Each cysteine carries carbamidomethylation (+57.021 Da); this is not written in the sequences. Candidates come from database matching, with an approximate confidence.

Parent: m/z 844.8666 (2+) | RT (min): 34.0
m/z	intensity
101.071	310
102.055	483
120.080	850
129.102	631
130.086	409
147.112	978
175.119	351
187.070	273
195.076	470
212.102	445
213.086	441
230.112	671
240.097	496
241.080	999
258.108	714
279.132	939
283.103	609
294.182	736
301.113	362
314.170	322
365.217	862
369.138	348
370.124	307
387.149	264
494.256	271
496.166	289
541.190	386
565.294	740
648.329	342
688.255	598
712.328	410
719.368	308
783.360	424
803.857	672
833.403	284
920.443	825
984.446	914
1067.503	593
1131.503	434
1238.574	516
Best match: QEEGNFSNAM[+15.9949]AEAFK [very strong, 99%]
PTMs: oxidation on M10; Chemical formula: C71H105N19O27S; Bonds covered: 11 of 14; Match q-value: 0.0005
Fragment annotation:
a(1): 101.07
immonium E: 102.06
immonium F: 120.08
y(1)-H2O: 129.10
y(1)-NH3: 130.09
y(1): 147.11
internal-EG: 187.07
a(2): 230.11
b(2)-H2O: 240.10
b(2)-NH3: 241.08
b(2): 258.11
internal-EGN-H2O: 283.10
y(2): 294.18
internal-EGN: 301.11
y(3): 365.22
b(3)-H2O: 369.14
b(3)-NH3: 370.12
b(3): 387.15
y(4): 494.26
b(5)-NH3: 541.19
y(5): 565.29
y(6)-CH4SO: 648.33
b(6)-NH3: 688.26
y(6): 712.33
y(7)-CH4SO: 719.37
y(7): 783.36
y(9)-CH4SO: 920.44
y(9): 984.45
y(10)-CH4SO: 1067.50
y(10): 1131.50
y(12)-CH4SO: 1238.57

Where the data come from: Digestion enzyme: trypsin. The mass spectrometer used for acquisition was Q Exactive HF-X.